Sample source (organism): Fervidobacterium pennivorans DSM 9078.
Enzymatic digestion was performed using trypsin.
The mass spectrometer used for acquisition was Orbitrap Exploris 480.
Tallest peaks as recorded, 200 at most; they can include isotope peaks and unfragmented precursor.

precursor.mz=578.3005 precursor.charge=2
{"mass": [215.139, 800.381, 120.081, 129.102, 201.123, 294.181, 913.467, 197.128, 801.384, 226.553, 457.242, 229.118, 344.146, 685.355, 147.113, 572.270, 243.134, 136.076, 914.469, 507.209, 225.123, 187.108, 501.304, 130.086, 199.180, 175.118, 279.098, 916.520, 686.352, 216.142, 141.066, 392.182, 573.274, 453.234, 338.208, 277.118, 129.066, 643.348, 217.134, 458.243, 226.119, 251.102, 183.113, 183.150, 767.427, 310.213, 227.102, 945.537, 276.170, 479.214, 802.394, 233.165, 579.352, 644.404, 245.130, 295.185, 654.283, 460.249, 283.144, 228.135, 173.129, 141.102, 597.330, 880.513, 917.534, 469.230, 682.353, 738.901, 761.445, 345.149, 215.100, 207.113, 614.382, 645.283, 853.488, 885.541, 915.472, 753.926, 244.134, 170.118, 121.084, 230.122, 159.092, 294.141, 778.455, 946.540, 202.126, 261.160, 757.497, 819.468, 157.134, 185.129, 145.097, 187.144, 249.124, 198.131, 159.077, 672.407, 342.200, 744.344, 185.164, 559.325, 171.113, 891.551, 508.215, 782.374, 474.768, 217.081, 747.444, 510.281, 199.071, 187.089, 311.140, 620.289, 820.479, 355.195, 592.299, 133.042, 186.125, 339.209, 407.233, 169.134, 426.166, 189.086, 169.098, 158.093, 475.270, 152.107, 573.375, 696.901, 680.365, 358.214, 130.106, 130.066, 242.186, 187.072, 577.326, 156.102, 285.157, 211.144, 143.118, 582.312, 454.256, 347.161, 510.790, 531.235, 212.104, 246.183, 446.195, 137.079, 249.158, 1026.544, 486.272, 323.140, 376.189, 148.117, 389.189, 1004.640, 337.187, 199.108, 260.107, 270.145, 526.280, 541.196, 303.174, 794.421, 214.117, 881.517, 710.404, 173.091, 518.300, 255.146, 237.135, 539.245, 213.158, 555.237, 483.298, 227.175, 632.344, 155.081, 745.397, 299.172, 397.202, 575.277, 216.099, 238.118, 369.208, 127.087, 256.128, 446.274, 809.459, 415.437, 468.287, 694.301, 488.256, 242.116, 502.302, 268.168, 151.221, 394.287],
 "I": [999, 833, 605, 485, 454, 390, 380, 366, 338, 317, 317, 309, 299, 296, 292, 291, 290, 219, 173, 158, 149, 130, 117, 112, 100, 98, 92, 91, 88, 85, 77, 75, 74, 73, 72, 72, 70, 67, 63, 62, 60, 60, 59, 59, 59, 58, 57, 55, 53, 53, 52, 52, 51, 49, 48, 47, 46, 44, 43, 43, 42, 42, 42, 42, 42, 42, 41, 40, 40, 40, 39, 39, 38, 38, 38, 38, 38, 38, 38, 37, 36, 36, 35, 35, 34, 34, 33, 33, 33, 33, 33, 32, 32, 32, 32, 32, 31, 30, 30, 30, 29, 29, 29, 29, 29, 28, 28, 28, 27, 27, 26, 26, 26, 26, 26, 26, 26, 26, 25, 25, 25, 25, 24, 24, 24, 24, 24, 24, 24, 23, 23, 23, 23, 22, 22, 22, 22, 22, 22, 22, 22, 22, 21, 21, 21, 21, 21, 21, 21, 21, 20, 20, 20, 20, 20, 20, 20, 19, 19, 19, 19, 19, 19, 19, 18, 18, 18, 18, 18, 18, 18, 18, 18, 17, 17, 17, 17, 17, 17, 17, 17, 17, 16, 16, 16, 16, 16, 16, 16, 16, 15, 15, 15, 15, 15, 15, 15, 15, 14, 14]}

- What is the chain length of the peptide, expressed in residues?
  Number of residues: 9.

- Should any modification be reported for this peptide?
  No.

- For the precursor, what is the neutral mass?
  The calculation (m/z − 1.00728) × 2 returns 1154.586 Da.

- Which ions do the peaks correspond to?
  y1: 147.113
y2: 294.181
y3: 457.242
y4: 572.270
y5: 685.355
y6: 800.381
y7: 913.467
y8: 1026.544
b2: 243.134
y1-H2O: 129.102
y1-NH3: 130.086
y2-H2O: 276.170
y6-H2O: 782.374
y6-NH3++: 392.182
b2-H2O: 225.123
b3-H2O: 338.208
b4-H2O: 453.234
a2: 215.139
internal LI-CO: 199.180
internal ID-CO: 201.123
internal LI: 227.175
internal ID: 229.118
internal DY-CO: 251.102
internal DY: 279.098
internal YF-CO: 283.144
internal YF: 311.140
internal LID: 342.200
internal DID: 344.146
internal DYF: 426.166
internal DIDY: 507.209
internal IDYF: 539.245
F immonium: 120.081
Y immonium: 136.076
F immonium 13C: 121.084
y1-H2O 13C: 130.106
Y immonium 13C: 137.079
y1 13C: 148.117
internal ID-CO 13C: 202.126
a2 13C: 216.142
internal ID 13C: 230.122
b2 13C: 244.134
y2 13C: 295.185
b3-H2O 13C: 339.209
internal DID 13C: 345.149
y3 13C: 458.243
internal DIDY 13C: 508.215
y4 13C: 573.274
y6 13C: 801.384
y6 13C2: 802.394
y7 13C: 914.469
y7 13C2: 915.472

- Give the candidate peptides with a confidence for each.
  ELIDIDYFK
Assignment confidence: 99%
Next best: none

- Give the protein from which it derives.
  Methionine--tRNA ligase (metG, H9UC66), residues 546 to 554.

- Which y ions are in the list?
  y1, y2, y3, y4, y5, y6, y7 and y8.

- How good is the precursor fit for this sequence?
  Referenced to the computed m/z of 578.3002, the error is +0.4 ppm.